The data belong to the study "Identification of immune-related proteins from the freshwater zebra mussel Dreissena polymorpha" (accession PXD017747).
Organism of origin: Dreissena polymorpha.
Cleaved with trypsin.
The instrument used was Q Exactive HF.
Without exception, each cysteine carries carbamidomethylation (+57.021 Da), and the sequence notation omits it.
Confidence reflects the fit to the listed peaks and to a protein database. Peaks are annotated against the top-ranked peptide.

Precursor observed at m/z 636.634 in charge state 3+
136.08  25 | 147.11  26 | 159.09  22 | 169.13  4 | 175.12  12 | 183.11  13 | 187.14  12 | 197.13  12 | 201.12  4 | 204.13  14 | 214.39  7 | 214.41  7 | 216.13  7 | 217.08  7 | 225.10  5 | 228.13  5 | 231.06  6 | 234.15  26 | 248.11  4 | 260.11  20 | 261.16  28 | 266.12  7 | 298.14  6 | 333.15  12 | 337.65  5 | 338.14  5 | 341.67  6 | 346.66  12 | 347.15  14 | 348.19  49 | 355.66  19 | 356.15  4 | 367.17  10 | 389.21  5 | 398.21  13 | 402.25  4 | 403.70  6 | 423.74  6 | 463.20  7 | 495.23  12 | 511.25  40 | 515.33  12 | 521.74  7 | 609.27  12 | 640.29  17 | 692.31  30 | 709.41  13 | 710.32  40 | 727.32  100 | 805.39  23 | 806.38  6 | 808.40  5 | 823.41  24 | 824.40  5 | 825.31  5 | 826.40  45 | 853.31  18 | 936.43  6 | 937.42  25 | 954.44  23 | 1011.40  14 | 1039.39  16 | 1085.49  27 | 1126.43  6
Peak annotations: 136.08 is immonium Y; 147.11 is y1; 204.13 is y2; 217.08 is SE internal; 228.13 is QV internal; 248.11 is b4++; 260.11 is MQ internal; 261.16 is y3; 266.12 is QH internal; 346.66 is b6-H2O++; 347.15 is b6-NH3++; 348.19 is y4; 355.66 is b6++; 367.17 is b3; 495.23 is b4; 511.25 is y5; 609.27 is b5; 640.29 is y6; 692.31 is b6-H2O; 710.32 is b6; 727.32 is y7; 805.39 is b7-H2O; 806.38 is b7-NH3; 823.41 is b7; 826.40 is y8; 936.43 is b8-H2O; 937.42 is b8-NH3; 954.44 is b8; 1085.49 is y10
What it could be:
1. TQHQNTIMQVSEYSGGK [99%]
PTMs: none | Chemical formula: C79H126N24O29S | Calculated mass: 1906.8843 Da | Explained intensity: 68% | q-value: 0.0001 | From protein: Actin-related protein 2/3 complex subunit (DPMN_024500, A0A9D4RBN6) | Residues: 322-338 | Residues whose order the peaks leave open: T1-H3